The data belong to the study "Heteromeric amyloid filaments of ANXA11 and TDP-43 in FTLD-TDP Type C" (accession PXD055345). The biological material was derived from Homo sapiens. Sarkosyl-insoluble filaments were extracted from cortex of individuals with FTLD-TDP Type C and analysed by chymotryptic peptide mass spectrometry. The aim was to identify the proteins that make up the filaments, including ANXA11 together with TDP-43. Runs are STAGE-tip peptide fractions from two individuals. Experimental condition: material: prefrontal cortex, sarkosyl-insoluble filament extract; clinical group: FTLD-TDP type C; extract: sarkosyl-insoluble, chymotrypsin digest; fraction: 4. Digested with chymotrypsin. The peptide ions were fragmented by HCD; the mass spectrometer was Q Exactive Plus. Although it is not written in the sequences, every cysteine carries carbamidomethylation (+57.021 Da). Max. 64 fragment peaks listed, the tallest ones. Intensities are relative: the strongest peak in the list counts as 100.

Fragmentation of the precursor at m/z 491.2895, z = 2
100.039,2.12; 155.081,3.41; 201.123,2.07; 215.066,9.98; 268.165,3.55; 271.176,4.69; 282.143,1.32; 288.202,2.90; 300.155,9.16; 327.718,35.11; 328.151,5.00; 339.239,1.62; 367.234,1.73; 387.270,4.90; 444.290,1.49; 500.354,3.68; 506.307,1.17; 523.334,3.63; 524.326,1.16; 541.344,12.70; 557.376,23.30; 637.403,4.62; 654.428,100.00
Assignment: (+42.01)-GDLPGLVRL
Confidence in the match: 99%
Other candidates: none in contention
Molecular formula: C44H76N12O13
Bonds covered: 7 of 8
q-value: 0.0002
Precursor neutral mass: 980.564 Da
Residues whose order the peaks leave open: R8-L9
What each peak is: y6 at 654.428, y6++ at 327.718, y5 at 557.376, b2 at 215.066, a3 at 300.155, b3 at 328.151, y3 at 387.270, y2-NH3 at 271.176, y6-NH3 at 637.403, y4 at 500.354, int. PGLVR at 523.334, int. LPG at 268.165, int. PG at 155.081, y2 at 288.202, b1 at 100.039, int. PGLV at 367.234